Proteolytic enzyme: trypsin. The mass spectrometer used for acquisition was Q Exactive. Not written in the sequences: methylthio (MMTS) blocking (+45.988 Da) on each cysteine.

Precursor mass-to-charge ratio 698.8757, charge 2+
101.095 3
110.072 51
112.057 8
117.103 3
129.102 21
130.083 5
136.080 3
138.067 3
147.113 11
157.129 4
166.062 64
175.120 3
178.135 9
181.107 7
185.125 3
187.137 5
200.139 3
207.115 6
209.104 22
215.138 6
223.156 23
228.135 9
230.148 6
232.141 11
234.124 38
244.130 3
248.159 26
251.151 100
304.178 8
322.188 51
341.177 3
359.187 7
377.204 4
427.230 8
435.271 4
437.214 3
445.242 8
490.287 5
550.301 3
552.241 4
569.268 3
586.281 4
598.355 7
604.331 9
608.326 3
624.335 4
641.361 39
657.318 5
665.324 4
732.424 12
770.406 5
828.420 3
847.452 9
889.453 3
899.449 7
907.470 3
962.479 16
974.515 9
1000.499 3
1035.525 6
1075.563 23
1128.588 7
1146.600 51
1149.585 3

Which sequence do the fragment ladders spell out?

Taking the precursor at m/z 698.8757 with its charge of 2+, we get a neutral mass of 1395.737 Da.

Stepping through the y ions from the C-terminus, beginning from water plus a proton (19.018):
y1 147.113: +128.095 = K
y2 248.159: +101.046 = T
y3 377.204: +129.045 = E
y4 490.287: +113.083 = L/I
y5 604.331: +114.044 = N
y6 732.424: +128.093 = K
y7 847.452: +115.028 = D
y8 962.479: +115.027 = D
y9 1075.563: +113.084 = L/I
y10 1146.600: +71.037 = A
Interval from the last y ion to the full peptide (MH+): 250.14 = a mass that would fit H + L/I

The b-ion series, read from the N-terminus, with a start of 1.007 (one proton):
b2 251.151: +250.144 = a mass that would fit H + L/I
b3 322.188: +71.037 = A
b4 435.271: +113.083 = L/I
b5 550.301: +115.030 = D
b6 665.324: +115.023 = D
b8 907.470: +242.146 = a mass that would fit E + L/I, or K + N
b10 1149.585: +242.115 = a mass that would fit E + L/I, or N + Q
The last b ion falls 229.15 short of MH+ minus water, which corresponds to a mass that would fit K + T

Together the steps give (250.144 Da)ALDDKNLETK, with each open stretch written as its mass. L stands for leucine or isoleucine, which have the same mass.

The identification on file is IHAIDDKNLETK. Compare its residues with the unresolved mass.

IH weighs 250.143, for the gap of 250.144.
Peptide mass: 1395.736 Da (calculated).

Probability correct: 99%
Interpreted peaks: H immonium (110.072); y1-H2O (129.102); y1 (147.113); int(HA-CO) (181.107); int(NL-CO) (200.139); int(HA) (209.104); a2 (223.156); int(NL) (228.135); y2-H2O (230.148); int(DK) (244.130); y2 (248.159); b2 (251.151); b3-H2O (304.178); b3 (322.188); y3 (377.204); b4 (435.271); int(HAID) (437.214); y4 (490.287); b5 (550.301); y5 (604.331); b6 (665.324); y6 (732.424); y7 (847.452); b8-H2O (889.453); b8 (907.470); y8 (962.479); y9 (1075.563); y10-H2O (1128.588); y10 (1146.600); b10 (1149.585)